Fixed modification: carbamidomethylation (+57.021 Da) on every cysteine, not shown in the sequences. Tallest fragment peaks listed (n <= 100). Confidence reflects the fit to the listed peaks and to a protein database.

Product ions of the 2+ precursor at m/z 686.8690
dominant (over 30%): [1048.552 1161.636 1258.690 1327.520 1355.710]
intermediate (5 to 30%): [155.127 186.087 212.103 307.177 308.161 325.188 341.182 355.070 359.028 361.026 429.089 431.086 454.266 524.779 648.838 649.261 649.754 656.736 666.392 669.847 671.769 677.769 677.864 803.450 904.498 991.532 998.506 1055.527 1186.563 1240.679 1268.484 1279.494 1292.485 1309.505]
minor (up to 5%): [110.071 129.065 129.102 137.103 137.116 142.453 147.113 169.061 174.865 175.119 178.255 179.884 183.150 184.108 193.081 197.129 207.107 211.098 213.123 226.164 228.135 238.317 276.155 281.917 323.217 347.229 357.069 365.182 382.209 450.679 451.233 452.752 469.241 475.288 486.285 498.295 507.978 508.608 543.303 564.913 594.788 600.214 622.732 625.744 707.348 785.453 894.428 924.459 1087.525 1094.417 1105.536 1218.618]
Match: NPLGSTHPEATLK[Label:13C(6)15N(2)] (confidence 99%)
Modified residues: a heavy SILAC label on K13
Chemical formula: C53[13C]6H97N15[15N]2O20
Calculated mass: 1371.7238 Da
Mass error: -0.2 ppm
Matched intensity: 39%
Bonds covered: 9 of 12
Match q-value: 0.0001
Source protein: Lipopolysaccharide-responsive and beige-like anchor protein (LRBA, P50851)
Residues: 1998-2010
Observed mass: 1371.723 Da
Order taken from the database: P8-T11
Peak identities: immonium H = 110.071, y1-H2O = 137.116, y1 = 155.127, a2 = 184.108, b2 = 212.103, b3-H2O = 307.177, b3-NH3 = 308.161, b3 = 325.188, b4-NH3 = 365.182, b4 = 382.209, b5-H2O = 451.233, y8(2+) = 452.752, b5 = 469.241, y10(2+) = 524.779, y6 = 666.392, p-H2O(2+) = 677.864, b7 = 707.348, y7 = 803.450, y8 = 904.498, y9 = 991.532, y10 = 1048.552, b11-H2O = 1087.525, b11 = 1105.536, y11 = 1161.636, b12 = 1218.618, y12-H2O = 1240.679, y12 = 1258.690

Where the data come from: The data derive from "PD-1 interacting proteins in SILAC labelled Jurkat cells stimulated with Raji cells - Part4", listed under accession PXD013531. The sample was obtained from Homo sapiens. Recorded for this sample: strain: Jurkat T cells with heavy-labelled Raji B cells; material: PD-1-OST affinity-purified complexes from cell lysate; extract: Strep-Tactin affinity purification. Peptides were generated by digestion with trypsin. Spectra from Orbitrap Fusion Lumos. Multiply charged fragments may be listed at their singly charged m/z, since the data were charge-deconvoluted.